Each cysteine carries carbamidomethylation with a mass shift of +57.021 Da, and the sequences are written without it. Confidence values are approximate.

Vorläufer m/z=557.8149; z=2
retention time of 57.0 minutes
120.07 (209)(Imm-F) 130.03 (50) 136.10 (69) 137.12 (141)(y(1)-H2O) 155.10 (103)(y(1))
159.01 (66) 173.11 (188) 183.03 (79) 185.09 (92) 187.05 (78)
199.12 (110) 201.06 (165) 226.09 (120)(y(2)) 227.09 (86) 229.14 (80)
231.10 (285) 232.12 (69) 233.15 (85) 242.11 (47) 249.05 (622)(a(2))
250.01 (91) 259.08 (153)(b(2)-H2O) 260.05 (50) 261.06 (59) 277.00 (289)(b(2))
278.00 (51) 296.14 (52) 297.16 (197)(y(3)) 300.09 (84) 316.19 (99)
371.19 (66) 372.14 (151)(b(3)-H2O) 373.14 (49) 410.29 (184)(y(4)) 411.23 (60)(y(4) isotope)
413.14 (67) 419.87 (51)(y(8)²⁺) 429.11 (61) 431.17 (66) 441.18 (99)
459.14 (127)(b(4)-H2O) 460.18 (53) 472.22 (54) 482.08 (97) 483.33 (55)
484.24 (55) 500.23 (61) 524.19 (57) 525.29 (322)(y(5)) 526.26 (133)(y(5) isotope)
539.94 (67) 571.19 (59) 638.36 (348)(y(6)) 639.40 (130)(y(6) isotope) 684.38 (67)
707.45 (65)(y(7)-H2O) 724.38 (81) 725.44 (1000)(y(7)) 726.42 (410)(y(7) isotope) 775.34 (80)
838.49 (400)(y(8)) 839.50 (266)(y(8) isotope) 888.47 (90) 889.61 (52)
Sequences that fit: {"EFLSLDLAAK(+8)": "99%"}
Elemental formula: C45[13C]6H83N9[15N]2O16; Calculated mass: 1113.6161 Da; Share of listed intensity explained: 62%; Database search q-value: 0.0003; Source protein: Gamma-glutamyl phosphate reductase (PRO2, P54885); Taxon: Saccharomyces cerevisiae; Order taken from the database: E1-F2

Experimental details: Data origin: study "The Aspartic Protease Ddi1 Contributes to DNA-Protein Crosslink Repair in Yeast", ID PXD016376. Derived from Saccharomyces cerevisiae. Sample conditions: material: chromatin fraction. The protease here was trypsin. The peptide ions were fragmented by HCD; the mass spectrometer was Orbitrap Fusion. Fragment masses are of low resolution, good to about 0.5 m/z.